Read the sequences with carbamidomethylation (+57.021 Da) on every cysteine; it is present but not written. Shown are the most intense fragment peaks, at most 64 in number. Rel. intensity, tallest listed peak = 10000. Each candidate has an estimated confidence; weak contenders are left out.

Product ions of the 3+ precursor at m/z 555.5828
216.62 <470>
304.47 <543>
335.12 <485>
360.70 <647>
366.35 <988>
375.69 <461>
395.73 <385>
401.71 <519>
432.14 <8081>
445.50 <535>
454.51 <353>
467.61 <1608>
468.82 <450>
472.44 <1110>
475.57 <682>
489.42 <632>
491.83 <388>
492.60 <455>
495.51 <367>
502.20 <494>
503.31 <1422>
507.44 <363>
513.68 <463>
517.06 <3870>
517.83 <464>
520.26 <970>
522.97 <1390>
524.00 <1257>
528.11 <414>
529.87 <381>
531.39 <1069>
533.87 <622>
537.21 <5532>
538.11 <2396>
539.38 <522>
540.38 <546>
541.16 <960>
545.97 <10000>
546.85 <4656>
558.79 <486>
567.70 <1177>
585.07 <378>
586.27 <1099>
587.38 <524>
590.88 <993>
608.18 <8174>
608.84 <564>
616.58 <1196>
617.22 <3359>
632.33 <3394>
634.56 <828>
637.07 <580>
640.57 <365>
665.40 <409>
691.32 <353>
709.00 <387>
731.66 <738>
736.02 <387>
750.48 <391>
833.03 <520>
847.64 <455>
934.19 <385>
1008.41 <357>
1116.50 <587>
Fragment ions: y2 (335.12) | y3 (432.14) | y5 (632.33) | y6^2 (366.35) | b6 (691.32) | b8^2 (467.61) | b10^2 (567.70) | b11^2 (617.22) | b5-H2O (586.27) | b10-H2O (1116.50) | b4 or b9^2 (517.06) | y4 or y9^2 (531.39) | b5-H2O iso1 (587.38)
Peptide call: HYTN(deam)SSQDVTVPCR (prob. 45%); or HYTNSSQ(deam)DVTVPCR (prob. 35%)
The fragments leave the site open.
Precursor neutral mass: 1663.727 Da

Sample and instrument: The sample was prepared from Homo sapiens. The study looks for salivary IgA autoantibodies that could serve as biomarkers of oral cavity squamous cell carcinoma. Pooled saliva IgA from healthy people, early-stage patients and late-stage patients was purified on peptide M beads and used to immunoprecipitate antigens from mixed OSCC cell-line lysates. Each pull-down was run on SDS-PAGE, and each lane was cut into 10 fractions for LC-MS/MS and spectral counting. The digest was prepared with trypsin. Fragmentation by CID; spectra measured on LTQ Orbitrap XL. Low-resolution MS/MS; allow 0.5 m/z on fragment masses.